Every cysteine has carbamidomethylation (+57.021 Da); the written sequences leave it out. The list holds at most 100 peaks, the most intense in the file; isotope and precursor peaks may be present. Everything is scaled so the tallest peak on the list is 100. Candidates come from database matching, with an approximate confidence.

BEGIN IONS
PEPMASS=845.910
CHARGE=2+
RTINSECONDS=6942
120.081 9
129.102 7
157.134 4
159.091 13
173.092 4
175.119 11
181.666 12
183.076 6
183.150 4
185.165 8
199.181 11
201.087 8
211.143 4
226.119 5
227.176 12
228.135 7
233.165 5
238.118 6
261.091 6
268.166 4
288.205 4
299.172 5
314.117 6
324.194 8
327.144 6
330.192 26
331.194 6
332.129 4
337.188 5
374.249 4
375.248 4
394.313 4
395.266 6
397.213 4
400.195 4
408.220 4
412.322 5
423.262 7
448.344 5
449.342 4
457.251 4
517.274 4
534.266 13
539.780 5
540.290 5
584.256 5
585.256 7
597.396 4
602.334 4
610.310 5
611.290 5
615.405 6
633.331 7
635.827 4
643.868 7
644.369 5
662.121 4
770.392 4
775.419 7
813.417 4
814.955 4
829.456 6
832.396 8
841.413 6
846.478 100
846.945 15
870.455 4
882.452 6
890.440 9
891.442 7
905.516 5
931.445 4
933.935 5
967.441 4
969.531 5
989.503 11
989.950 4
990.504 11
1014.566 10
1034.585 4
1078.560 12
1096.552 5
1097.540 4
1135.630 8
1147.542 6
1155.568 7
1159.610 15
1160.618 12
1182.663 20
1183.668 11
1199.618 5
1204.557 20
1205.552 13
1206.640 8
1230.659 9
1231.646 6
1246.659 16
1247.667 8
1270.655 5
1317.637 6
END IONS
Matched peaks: y3 +SYK at 397.213, y4 +H at 534.266, y5 +V at 633.331, y7 +AA at 775.419, y8 +D at 890.440, y9 +V at 989.503, y11 +GL at 1159.610, y12 +A at 1230.659, b2 +EA at 201.087, b3 +M at 332.129, y1-H2O at 129.102, b2-H2O at 183.076, b3-H2O at 314.117, a2 at 173.092, y8 iso1 at 891.442, y9 iso1 at 990.504, y11 iso1 at 1160.618
Best candidate: EAMEAGLVDAAVHSYK
Confidence: 0.99
Chemical formula: C73H115N19O25S | Calculated mass: 1689.8032 Da | Matched intensity: 17% | From protein: Porphobilinogen deaminase (hemC, P9WMP3) | Protein positions: 60-75 | Taxon: Mycobacterium tuberculosis | Observed mass: 1689.805 Da

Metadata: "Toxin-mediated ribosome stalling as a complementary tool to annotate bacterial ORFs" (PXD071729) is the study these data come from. organism=Mycobacterium tuberculosis H37Rv. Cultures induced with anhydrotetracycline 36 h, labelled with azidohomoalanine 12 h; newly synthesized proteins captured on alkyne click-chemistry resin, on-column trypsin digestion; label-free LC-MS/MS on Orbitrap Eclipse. Digestion of the proteins employed trypsin. The measurements were made on Orbitrap Eclipse.